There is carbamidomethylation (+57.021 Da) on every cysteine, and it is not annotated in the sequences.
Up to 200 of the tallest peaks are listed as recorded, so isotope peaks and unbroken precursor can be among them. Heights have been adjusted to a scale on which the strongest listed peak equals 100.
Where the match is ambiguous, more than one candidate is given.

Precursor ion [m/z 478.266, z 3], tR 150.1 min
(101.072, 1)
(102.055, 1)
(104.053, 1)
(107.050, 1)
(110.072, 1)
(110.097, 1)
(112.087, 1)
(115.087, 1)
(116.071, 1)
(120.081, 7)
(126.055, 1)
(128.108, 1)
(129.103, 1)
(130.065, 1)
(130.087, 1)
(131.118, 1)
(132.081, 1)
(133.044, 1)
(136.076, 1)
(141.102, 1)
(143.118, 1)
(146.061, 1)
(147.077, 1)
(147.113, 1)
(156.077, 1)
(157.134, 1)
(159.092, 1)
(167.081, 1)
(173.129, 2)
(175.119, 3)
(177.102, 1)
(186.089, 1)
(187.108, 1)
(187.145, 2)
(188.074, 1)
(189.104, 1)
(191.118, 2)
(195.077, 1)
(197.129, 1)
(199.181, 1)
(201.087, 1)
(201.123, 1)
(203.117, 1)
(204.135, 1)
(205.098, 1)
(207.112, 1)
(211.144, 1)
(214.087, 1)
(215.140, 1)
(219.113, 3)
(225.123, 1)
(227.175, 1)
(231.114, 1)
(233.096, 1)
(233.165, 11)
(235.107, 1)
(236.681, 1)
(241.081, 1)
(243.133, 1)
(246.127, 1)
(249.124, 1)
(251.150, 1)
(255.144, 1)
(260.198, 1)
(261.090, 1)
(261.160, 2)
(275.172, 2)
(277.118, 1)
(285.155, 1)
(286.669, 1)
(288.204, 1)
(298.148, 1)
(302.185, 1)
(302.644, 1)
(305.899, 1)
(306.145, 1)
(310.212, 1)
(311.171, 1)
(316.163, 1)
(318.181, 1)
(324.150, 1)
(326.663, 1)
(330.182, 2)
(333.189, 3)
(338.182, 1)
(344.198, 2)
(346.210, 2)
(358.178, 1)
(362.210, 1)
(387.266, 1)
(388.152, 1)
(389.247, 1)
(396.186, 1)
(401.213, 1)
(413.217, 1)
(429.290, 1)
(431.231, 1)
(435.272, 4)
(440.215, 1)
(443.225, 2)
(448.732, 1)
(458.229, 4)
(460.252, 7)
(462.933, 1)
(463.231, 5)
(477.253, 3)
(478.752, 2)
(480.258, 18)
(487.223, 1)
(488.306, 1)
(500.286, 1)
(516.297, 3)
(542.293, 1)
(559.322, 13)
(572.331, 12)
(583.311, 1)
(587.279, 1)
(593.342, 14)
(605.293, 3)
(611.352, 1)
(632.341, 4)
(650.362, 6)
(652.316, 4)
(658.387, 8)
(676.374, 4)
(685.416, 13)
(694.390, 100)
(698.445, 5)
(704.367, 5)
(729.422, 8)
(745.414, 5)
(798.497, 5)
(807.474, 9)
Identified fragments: 147.11 y1, 275.17 y2, 346.21 y3, 460.25 y4, 559.32 y5, 658.39 y6, 729.42 y7, 201.12 b2, 458.23 b4, 605.29 b5, 704.37 b6, 129.10 y1-H2O, 130.09 y1-NH3, 443.23 y4-NH3, 542.29 y5-NH3, 311.17 b3-H2O, 440.22 b4-H2O, 587.28 b5-H2O, 173.13 a2, 285.16 int(VNA), 318.18 int(FVA), 413.22 int(VNAQ), 101.07 imm(Q), 102.06 imm(E), 120.08 imm(F)
Match: SLQEFVAVVNAQK, probability 99%
Intensity explained: 21%
From protein: GYF domain-containing protein (BN1205_105560, B9QRA2)
Species: Toxoplasma gondii
Residues the ladder does not order: S1-L2, Q3-E4
Likely co-fragmented peptide: FITIFGTR, 2+, precursor 477.78. Ions: 175.12 y1, 261.16 b2, 333.19 y3, 362.21 b3, 480.26 y4, 593.34 y5, 694.39 y6, 807.47 y7

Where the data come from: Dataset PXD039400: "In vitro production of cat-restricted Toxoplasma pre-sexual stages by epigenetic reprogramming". Species listed for the study: Homo sapiens and Toxoplasma gondii RH. Sample details: strain: RH AP2XII-1 mAID / AP2XI-2 mAID; material: infected human foreskin fibroblast cells; genotype: AP2XII-1 and AP2XI-2 conditional double knockdown (auxin-inducible degron); treatment: indole-3-acetic acid (AP2 depletion); time: 48 h; medium: DMEM with 10% fetal bovine serum. The digestion used trypsin. Data were collected on Q Exactive HF.